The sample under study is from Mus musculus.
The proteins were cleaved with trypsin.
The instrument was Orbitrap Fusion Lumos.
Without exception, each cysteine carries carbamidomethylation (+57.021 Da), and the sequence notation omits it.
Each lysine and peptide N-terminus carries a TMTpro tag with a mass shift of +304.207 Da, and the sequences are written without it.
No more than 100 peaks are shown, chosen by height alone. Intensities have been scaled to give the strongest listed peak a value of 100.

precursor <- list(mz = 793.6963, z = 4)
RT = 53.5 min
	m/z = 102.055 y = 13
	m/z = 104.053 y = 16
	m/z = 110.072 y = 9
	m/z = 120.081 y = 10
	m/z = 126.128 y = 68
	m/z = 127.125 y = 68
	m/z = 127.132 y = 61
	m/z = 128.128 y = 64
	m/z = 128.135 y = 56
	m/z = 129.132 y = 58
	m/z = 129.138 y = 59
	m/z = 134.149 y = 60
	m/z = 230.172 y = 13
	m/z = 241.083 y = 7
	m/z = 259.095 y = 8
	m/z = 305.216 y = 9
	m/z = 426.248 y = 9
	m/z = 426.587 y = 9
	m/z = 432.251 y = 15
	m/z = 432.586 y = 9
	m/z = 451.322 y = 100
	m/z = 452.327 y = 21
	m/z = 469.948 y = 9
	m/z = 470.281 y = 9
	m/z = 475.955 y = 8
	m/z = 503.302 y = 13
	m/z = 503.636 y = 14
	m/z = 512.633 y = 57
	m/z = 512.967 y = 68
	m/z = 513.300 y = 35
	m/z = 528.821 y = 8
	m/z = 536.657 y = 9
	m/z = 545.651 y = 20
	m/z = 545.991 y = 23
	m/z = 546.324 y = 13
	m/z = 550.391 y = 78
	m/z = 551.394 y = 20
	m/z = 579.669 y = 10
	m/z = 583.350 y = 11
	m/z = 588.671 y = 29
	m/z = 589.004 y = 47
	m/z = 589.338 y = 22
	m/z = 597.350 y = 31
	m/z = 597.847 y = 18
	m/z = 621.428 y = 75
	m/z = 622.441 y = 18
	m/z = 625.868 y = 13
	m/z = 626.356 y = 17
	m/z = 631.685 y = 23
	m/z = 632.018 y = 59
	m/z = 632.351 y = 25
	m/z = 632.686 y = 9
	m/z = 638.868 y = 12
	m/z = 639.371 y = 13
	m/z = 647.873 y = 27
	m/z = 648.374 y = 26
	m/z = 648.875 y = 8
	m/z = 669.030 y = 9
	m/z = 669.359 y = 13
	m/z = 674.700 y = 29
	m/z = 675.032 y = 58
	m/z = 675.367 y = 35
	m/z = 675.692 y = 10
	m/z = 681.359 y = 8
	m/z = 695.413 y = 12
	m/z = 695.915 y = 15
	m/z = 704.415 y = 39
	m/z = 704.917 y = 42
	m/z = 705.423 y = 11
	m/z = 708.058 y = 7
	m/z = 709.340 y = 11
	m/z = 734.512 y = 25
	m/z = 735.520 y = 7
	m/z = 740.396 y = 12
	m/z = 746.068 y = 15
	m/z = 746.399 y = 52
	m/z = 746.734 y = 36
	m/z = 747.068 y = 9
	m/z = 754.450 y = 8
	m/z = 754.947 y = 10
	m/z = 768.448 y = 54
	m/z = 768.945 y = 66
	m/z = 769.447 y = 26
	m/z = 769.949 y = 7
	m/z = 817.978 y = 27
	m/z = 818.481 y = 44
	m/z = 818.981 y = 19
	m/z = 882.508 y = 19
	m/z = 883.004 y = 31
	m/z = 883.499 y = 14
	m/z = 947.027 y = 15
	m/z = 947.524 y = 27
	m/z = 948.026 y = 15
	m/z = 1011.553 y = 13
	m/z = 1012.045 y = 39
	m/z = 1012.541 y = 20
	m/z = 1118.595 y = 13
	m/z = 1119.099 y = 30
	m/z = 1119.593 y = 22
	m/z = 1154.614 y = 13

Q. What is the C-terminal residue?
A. K (lysine).

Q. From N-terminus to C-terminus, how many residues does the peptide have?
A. Number of residues: 22.

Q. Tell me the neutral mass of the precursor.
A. 3170.756 Da, where the mass equals 4 times (m/z − 1.00728).

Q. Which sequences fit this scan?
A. RPIAQWHTLQVEEEVDAMLAVK [99%]

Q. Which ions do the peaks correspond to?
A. {"102.055": "immonium E", "104.053": "immonium M", "110.072": "immonium H", "126.128": "reporter ion", "127.125": "reporter ion", "127.132": "reporter ion", "128.128": "reporter ion", "128.135": "reporter ion", "129.132": "reporter ion", "129.138": "reporter ion", "134.149": "reporter ion", "241.083": "internal-EE-18", "259.095": "internal-EE", "305.216": "whole tag", "432.251": "b8(3+)", "432.586": "b8(3+) M+1", "451.322": "y1", "452.327": "y1 M+1", "469.948": "b9(3+)", "470.281": "b9(3+) M+1", "512.633": "b10(3+)", "512.967": "b10(3+) M+1", "513.300": "b10(3+) M+2", "528.821": "b6(2+)", "545.651": "b11(3+)", "545.991": "b11(3+) M+1", "546.324": "b11(3+) M+2", "550.391": "y2", "551.394": "y2 M+1", "588.671": "b12(3+)", "589.004": "b12(3+) M+1", "589.338": "b12(3+) M+2", "597.350": "b7(2+)", "597.847": "b7(2+) M+1", "621.428": "y3", "631.685": "b13(3+)", "638.868": "b8-18(2+)", "639.371": "b8-18(2+) M+1", "647.873": "b8(2+)", "648.374": "b8(2+) M+1", "648.875": "b8(2+) M+2", "674.700": "b14(3+)", "675.032": "b14(3+) M+1", "675.367": "b14(3+) M+2", "695.413": "b9-18(2+)", "695.915": "b9-18(2+) M+1", "704.415": "b9(2+)", "704.917": "b9(2+) M+1", "705.423": "b9(2+) M+2", "734.512": "y4", "735.520": "y4 M+1", "746.068": "b16(3+)", "768.448": "b10(2+)", "768.945": "b10(2+) M+1", "769.447": "b10(2+) M+2", "769.949": "b10(2+) M+3", "817.978": "b11(2+)", "818.481": "b11(2+) M+1", "818.981": "b11(2+) M+2", "882.508": "b12(2+)", "883.004": "b12(2+) M+1", "883.499": "b12(2+) M+2", "947.027": "b13(2+)", "947.524": "b13(2+) M+1", "948.026": "b13(2+) M+2", "1011.553": "b14(2+)", "1118.595": "b16(2+)", "1119.099": "b16(2+) M+1", "1119.593": "b16(2+) M+2"}

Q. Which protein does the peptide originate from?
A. Synaptotagmin-1 (Syt1, P46096), residues 399 to 420.

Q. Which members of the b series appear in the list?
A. b6, b7, b8, b9, b10, b11, b12, b13, b14 and b16.

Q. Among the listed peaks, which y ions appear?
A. y1, y2, y3 and y4.